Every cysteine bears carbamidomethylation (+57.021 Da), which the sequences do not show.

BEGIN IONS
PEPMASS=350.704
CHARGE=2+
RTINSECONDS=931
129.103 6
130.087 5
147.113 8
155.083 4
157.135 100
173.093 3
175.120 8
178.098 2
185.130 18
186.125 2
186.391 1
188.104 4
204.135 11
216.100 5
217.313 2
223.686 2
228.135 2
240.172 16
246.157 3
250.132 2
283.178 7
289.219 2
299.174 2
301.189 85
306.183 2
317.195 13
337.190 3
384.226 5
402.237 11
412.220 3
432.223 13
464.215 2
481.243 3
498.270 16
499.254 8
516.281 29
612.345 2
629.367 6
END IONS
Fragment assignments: 147.11 y1, 204.14 y2, 301.19 y3, 402.24 y4, 516.28 y5, 629.37 y6, 185.13 b2, 299.17 b3, 129.10 y1-H2O, 130.09 y1-NH3, 186.13 y2-H2O, 283.18 y3-H2O, 384.23 y4-H2O, 498.27 y5-H2O, 499.25 y5-NH3, 250.13 y5-NH3(2+), 612.35 y6-NH3, 306.18 y6-H2O(2+), 157.14 a2, 155.08 internal PG, 188.10 internal NT-CO, 216.10 internal NT, 228.14 internal LN
Candidate: ALNTPGK
Est. probability: 99%
Close rivals: n/a
PTMs: none; Calculated mass: 699.3915 Da; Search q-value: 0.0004; Precursor neutral mass: 699.393 Da; Order not shown by the fragments: none

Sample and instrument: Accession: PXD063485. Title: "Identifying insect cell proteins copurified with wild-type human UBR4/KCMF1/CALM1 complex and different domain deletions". Taxonomy: Trichoplusia ni. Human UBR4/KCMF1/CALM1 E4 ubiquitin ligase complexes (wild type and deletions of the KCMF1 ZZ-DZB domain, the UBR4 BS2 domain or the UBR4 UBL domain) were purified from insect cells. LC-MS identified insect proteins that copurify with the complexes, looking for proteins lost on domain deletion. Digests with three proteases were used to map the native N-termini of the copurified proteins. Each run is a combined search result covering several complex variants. Recorded for this sample: strain: High Five cells; material: purified recombinant human UBR4/KCMF1/CALM1 complex with copurified insect proteins; extract: HisTrap affinity and size-exclusion purification. Protein cleavage by trypsin. The fragmentation method was HCD, and the measurements were made on Orbitrap Exploris 480.